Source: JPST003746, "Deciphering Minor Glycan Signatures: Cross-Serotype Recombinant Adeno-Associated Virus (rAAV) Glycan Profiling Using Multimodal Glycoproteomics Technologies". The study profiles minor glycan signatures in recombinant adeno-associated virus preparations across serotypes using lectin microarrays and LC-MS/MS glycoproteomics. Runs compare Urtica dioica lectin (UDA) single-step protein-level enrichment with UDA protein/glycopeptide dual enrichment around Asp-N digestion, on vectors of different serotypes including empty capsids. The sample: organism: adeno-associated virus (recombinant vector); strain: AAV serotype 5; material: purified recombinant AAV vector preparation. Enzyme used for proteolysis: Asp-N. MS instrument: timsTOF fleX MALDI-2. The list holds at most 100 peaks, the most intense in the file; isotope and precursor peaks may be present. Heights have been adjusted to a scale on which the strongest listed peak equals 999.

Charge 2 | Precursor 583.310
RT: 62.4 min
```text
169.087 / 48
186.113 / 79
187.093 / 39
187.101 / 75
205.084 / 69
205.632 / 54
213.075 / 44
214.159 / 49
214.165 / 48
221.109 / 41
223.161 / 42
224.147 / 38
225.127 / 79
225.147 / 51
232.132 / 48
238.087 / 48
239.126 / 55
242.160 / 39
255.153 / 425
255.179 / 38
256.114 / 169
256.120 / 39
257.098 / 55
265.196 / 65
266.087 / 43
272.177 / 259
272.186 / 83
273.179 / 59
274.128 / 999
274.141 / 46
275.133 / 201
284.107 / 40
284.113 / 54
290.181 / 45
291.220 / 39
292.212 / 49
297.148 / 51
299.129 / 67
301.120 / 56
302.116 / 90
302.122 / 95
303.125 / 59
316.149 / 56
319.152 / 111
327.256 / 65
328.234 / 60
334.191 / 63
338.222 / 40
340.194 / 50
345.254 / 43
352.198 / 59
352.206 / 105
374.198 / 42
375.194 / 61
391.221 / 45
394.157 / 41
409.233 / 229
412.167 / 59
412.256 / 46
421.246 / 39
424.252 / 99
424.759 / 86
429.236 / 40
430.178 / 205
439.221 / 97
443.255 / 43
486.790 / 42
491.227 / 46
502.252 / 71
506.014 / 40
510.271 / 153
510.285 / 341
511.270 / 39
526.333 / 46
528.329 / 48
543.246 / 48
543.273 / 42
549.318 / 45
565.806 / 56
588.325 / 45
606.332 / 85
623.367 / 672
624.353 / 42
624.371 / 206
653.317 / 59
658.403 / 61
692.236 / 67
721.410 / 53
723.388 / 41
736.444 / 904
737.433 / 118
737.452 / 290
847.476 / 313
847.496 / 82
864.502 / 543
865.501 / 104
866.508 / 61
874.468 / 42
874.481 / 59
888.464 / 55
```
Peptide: DWQLITHPR
Certainty: 99%
Monoisotopic mass: 1164.6040 Da | Intensity explained: 45% | Order taken from the database: D1-W2, P8-R9
What each peak is: 272.177: y2; 409.233: y3; 510.285: y4; 623.367: y5; 736.444: y6; 864.502: y7; 302.116: b2; 430.178: b3; 543.246: b4; 391.221: y3-H2O; 606.332: y5-NH3; 847.476: y7-NH3; 424.252: y7-NH3(2+); 284.107: b2-H2O; 412.167: b3-H2O; 439.221: b7-NH3(2+); 334.191: int ITH-H2O; 352.198: int ITH; 273.179: y2 isotope; 624.371: y5 isotope; 737.452: y6 isotope; 865.501: y7 isotope; 866.508: y7 2nd isotope